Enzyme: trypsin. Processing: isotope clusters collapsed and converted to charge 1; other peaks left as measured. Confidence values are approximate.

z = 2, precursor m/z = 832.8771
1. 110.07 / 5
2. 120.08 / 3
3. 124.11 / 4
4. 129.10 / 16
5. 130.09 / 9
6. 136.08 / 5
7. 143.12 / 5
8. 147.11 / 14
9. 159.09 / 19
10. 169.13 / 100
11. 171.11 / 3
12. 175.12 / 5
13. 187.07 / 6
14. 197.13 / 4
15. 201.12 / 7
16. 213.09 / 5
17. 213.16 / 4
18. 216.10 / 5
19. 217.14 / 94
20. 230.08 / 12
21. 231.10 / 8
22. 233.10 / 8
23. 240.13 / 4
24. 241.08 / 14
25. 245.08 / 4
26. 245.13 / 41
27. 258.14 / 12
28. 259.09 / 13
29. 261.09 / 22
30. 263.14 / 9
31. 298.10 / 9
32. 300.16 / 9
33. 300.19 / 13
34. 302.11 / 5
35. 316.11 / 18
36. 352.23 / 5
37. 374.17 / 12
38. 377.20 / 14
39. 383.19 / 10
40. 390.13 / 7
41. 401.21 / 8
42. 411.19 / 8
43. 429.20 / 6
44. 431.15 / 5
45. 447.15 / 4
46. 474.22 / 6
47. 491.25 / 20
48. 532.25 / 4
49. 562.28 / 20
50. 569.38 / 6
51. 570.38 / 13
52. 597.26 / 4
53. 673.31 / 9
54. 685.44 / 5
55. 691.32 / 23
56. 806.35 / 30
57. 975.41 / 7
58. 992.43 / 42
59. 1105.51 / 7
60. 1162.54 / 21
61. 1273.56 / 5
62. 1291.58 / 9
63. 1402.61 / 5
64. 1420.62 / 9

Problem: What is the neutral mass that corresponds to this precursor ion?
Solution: 1663.740 Da = 2 × (m/z − 1.00728).

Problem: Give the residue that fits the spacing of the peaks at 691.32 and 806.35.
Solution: The separation is 115.03, consistent with aspartate (D) at residue mass 115.03.

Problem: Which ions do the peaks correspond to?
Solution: 217.14 (a2), 992.43 (y8), 245.13 (b2), 806.35 (y7), 691.32 (y6), 261.09 (ME internal), 1162.54 (y10), 562.28 (y5), 491.25 (y4), 159.09 (immonium W), 316.11 (EEG internal), 129.10 (y1-H2O), 147.11 (y1), 377.20 (y3), 241.08 (EE-H2O internal), 259.09 (EE internal), 258.14 (y2-H2O), 374.17 (b3), 298.10 (EEG-H2O internal), 1291.58 (y11), 1420.62 (y12), 130.09 (y1-NH3), 300.16 (EGL internal), 233.10 (ME-CO internal), 231.10 (TE internal), 390.13 (MEE internal), 1105.51 (y9), 975.41 (y8-NH3), 187.07 (EG internal), 429.20 (EEGL internal), 474.22 (y4-NH3), 302.11 (WD internal), 431.15 (WDE internal), 213.09 (TE-H2O internal), 1273.56 (y11-H2O), 216.10 (NT internal), 143.12 (GL-CO internal), 1402.61 (y12-H2O), 245.08 (DE internal), 447.15 (MEEG internal), 171.11 (GL internal)

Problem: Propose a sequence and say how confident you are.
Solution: LMEEGLWDEANTEK
Reliability: confident, 99%